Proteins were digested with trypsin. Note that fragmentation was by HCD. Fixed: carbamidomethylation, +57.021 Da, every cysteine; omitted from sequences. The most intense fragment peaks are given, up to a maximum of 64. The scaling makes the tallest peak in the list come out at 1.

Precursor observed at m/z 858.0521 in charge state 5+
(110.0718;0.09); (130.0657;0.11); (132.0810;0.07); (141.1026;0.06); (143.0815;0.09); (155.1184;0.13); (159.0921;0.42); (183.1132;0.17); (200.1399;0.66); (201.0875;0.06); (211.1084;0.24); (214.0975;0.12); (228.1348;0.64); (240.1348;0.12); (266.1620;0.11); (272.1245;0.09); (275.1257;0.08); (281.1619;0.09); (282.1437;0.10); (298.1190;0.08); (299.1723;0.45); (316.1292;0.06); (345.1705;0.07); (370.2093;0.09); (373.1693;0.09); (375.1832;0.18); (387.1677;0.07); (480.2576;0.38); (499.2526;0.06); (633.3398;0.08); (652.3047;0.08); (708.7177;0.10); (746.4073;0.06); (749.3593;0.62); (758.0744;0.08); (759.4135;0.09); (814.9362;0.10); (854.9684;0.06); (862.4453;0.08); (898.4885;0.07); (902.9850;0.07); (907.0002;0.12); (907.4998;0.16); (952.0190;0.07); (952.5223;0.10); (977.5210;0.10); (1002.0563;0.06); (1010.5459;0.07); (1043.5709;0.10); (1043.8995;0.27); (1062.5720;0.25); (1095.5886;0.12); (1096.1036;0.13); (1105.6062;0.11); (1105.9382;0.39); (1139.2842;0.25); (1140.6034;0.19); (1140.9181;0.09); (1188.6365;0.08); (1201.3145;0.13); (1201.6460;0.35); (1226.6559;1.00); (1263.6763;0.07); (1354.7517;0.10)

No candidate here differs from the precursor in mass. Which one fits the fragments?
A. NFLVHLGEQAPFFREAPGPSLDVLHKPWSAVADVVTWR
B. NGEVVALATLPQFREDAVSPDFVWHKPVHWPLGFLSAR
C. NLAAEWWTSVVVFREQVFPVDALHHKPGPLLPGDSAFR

Option C, NLAAEWWTSVVVFREQVFPVDALHHKPGPLLPGDSAFR. Matched b and y ions: 3 for A, 2 for B and 22 for C.

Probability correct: 0.99
Peak labels:
Imm-H 110.0718
int. AA 143.0815
Imm-W 159.0921
a2 200.1399
int. AE 201.0875
b2-NH3 211.1084
b2 228.1348
int. HK 266.1620
int. AAE 272.1245
int. HH 275.1257
b3-H2O 281.1619
b3-NH3 282.1437
int. EW-H2O 298.1190
b3 299.1723
int. EW 316.1292
int. WW-CO 345.1705
b4 370.2093
int. WW 373.1693
y7^2+ 375.1832
int. AEW 387.1677
y4 480.2576
b5 499.2526
int. PVDALH 633.3398
y6 652.3047
y20^3+ 708.7177
y14^2+ 746.4073
y7 749.3593
y15^2+ 814.9362
y8 862.4453
y17-NH3^2+ 898.4885
y17^2+ 907.0002
y17^2+ iso1 907.4998
y26^3+ 977.5210
y27^3+ 1010.5459
y28^3+ 1043.5709
y28^3+ iso1 1043.8995
y20^2+ 1062.5720
y30^3+ 1105.6062
y30^3+ iso1 1105.9382
y31^3+ 1139.2842
y32^3+ 1201.3145
y32^3+ iso1 1201.6460
y12 1226.6559
y13 1354.7517